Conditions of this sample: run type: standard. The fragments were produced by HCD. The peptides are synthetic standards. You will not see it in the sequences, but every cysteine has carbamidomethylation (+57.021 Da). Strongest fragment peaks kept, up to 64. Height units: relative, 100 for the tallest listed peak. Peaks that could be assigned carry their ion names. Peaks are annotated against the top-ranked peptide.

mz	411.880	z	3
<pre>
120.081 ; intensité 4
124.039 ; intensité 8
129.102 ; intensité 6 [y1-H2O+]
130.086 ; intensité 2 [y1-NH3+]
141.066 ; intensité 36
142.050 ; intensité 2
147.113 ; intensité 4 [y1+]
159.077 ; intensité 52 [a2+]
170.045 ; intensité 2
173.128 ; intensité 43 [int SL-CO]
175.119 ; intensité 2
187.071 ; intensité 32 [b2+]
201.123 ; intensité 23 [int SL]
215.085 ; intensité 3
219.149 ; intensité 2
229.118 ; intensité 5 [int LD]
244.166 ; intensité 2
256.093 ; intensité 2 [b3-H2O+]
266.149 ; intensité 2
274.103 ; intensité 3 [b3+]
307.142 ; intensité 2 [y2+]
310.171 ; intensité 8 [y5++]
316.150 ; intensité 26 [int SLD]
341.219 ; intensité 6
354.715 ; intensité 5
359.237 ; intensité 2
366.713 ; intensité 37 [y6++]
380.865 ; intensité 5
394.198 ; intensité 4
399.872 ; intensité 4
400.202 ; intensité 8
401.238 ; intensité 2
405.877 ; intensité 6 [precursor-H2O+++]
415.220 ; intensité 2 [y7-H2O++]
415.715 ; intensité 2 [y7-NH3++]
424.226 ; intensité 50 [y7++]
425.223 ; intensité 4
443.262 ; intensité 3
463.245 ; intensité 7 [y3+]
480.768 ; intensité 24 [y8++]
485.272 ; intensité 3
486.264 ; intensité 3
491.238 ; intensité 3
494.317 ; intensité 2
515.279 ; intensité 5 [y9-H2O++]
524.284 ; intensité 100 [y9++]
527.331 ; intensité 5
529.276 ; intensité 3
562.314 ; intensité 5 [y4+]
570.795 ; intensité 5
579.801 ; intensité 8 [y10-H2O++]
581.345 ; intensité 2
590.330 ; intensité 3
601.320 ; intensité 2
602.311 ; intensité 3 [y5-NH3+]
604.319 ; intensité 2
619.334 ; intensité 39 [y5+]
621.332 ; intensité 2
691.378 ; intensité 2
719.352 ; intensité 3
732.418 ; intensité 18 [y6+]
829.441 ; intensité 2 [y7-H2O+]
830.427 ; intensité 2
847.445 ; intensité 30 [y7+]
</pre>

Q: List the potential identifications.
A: GESLDLGVRCK [0.99]

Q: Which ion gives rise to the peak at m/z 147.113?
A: m/z 147.113, ion y1+, the last residue (K), charge 1+.